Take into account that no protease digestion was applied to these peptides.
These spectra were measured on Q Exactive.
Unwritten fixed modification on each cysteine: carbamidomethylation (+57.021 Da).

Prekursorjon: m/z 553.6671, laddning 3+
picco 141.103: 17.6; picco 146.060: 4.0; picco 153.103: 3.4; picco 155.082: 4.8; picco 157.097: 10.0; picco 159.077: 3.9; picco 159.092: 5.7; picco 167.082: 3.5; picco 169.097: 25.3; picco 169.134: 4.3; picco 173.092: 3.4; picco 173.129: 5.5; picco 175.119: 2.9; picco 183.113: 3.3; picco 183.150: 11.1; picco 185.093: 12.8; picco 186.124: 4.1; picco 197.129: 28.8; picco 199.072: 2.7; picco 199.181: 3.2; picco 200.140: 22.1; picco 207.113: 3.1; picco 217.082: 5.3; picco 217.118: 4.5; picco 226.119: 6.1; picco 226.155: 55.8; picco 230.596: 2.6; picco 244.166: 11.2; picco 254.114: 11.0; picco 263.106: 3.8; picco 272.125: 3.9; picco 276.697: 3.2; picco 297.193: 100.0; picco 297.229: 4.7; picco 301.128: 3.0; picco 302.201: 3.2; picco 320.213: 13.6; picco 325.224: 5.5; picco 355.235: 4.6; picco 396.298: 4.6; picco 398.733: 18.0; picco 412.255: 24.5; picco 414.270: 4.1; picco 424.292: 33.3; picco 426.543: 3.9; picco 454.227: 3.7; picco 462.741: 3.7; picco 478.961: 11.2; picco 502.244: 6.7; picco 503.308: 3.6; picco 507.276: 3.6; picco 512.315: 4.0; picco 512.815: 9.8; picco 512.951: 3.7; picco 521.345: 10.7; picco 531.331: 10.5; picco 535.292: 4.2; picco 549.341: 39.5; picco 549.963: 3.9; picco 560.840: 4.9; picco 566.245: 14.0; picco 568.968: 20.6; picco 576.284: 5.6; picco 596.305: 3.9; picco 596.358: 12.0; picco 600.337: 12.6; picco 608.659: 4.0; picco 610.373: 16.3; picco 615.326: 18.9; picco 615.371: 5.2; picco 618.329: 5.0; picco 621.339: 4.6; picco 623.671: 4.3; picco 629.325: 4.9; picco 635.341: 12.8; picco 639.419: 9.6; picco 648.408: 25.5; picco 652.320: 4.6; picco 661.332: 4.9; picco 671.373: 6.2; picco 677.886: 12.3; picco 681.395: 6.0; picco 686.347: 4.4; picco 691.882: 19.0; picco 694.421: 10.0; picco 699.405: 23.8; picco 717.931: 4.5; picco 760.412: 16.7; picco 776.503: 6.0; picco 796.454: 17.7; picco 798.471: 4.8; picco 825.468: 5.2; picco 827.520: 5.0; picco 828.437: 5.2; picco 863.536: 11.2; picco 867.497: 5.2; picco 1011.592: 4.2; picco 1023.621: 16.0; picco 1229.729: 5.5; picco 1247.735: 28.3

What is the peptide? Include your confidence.
  (pyro)-QIPKVVKSPSSLPAKP (confident, 99%)

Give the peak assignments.
197.129: a2, 207.113: b2-18, 226.155: y2-18, 244.166: y2, 254.114: int(SPS-18), 272.125: int(SPS), 297.193: y3-18, 325.224: int(PKV), 398.733: y8(2+), 412.255: y4, 414.270: int(VVKS), 424.292: int(PKVV), 478.961: y14(3+), 521.345: a5, 531.331: b5-18, 549.341: b5, 596.358: y12-18(2+), 615.371: b12-18(2+), 639.419: int(PKVVKS), 648.408: b6, 681.395: y7-18, 699.405: y7, 717.931: y14(2+), 776.503: b7, 796.454: y8, 863.536: b8, 1011.592: y10, 1229.729: b12-18, 1247.735: b12